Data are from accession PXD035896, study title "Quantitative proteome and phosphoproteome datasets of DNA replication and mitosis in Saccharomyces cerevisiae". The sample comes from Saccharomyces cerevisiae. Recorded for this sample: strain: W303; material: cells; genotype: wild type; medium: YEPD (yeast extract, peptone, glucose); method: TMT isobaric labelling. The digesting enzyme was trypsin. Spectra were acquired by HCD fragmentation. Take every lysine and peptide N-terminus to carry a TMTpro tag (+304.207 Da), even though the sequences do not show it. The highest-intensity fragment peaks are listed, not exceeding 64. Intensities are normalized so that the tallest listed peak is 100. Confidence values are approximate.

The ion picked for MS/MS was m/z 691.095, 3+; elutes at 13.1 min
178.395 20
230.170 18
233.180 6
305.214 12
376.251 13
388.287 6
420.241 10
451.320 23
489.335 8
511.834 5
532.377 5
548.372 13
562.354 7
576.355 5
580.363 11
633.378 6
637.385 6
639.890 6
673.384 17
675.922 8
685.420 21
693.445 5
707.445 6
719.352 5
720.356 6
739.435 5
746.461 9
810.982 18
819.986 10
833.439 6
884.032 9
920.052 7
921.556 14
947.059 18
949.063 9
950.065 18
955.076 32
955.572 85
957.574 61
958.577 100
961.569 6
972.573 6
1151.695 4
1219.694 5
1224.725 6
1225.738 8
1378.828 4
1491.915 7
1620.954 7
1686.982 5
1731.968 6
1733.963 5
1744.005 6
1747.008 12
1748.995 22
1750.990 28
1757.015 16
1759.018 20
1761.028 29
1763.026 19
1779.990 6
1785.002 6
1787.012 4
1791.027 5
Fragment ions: 451.32: y1+ +K, 580.36: y2+ +E, 693.45: y3+ +L, 511.83: b3++ +RKE, 1151.70: b4+ +E, 576.36: b4++, 633.38: b5++ +N, 1378.83: b6+ +L, 1491.92: b7+ +L, 746.46: b7++, 1620.95: b8+ +E, 810.98: b8++, 562.35: y2-H2O+, 685.42: prec-NH3+++, 305.21: tag ion
Best hit: RKEENLLEK
ID confidence: 90%
Molecular formula: C73[13C]21H162N18[15N]6O26
Cleavages seen: 6 of 8
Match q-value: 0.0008
From protein: Uncharacterized protein YGR130C (YGR130C, P53278)
Position in protein: 681-689
Species: Saccharomyces cerevisiae
Order taken from the database: R1-E3